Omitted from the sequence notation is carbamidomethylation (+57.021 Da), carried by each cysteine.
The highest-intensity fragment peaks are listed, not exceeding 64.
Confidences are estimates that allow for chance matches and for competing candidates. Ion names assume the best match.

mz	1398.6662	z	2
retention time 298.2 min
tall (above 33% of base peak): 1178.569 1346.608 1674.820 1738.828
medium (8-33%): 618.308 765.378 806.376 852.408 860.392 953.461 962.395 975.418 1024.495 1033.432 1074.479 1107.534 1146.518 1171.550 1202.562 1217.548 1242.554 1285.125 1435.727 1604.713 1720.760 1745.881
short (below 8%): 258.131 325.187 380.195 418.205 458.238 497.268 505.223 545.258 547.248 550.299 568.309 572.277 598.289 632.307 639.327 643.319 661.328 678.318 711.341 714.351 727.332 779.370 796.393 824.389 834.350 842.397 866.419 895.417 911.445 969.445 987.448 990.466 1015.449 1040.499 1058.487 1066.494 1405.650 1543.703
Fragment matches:
ion	m/z
y4	505.22
y5	618.31
y6	765.38
y7	852.41
y8	953.46
y9	1024.50
y11	1242.55
y17	1738.83
b7	661.33
b8	824.39
b9	987.45
b10	1058.49
y10-CH4SO	1107.53
y11-CH4SO	1178.57
y17-CH4SO	1674.82
b6-H2O	572.28
b7-H2O	643.32
b8-H2O	806.38
b9-H2O	969.45
a8	796.39
internal-PAASAV	497.27
Call: FLGQGSAYYAPAASAVAM(+15.99)ATSFLNDEK (0.90)
Elemental formula: C125H186N30O41S
Mass error: +2.4 ppm
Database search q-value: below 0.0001
Precursor neutral mass: 2795.318 Da

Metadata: Organisms in this study: Homo sapiens and Toxoplasma gondii RH. Protein cleavage by trypsin. Spectrometer: Q Exactive HF.